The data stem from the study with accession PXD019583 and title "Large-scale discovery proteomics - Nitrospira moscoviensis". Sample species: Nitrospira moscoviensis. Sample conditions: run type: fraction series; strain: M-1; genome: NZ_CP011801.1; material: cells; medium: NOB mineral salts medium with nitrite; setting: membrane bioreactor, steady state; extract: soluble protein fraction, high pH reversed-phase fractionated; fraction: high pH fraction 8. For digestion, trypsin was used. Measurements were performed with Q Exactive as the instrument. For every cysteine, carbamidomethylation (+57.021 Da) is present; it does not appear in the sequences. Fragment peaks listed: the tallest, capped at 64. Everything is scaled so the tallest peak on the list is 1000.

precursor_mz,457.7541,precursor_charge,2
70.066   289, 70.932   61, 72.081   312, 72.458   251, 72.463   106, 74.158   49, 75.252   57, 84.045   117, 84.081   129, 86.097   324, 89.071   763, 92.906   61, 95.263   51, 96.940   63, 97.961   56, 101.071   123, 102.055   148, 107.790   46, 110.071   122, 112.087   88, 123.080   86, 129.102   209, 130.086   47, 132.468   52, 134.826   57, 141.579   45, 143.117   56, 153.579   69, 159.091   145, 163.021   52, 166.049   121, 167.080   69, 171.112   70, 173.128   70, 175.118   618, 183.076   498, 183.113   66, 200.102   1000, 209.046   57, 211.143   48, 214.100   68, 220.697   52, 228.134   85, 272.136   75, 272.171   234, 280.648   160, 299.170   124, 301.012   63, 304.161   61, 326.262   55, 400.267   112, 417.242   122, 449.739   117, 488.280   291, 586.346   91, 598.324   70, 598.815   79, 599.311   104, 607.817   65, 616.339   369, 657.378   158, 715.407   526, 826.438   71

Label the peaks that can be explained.
- y1+, 175.118
- y2+, 304.161
- y3+, 417.242
- y4+, 488.280
- y5+, 616.339
- y6+, 715.407
- b2+, 200.102
- b3+, 299.170
- y5-H2O+, 598.324
- y5-NH3+, 599.311
- y7-NH3+, 826.438
- b2-NH3+, 183.076
- internal-QV, 228.134
- immonium V, 72.081
- immonium E-H2O, 84.045
- immonium L/I, 86.097
- immonium Q, 101.071
- immonium E, 102.055
- immonium R-NH3, 112.087

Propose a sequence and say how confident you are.
* AQVQALER, probability 0.99

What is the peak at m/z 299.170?
At m/z 299.170: b3+, corresponding to the first 3 residues (AQV), charge 1+.

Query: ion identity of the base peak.
Peak m/z 200.102 -> b2+: the first 2 residues (AQ), charge 1+.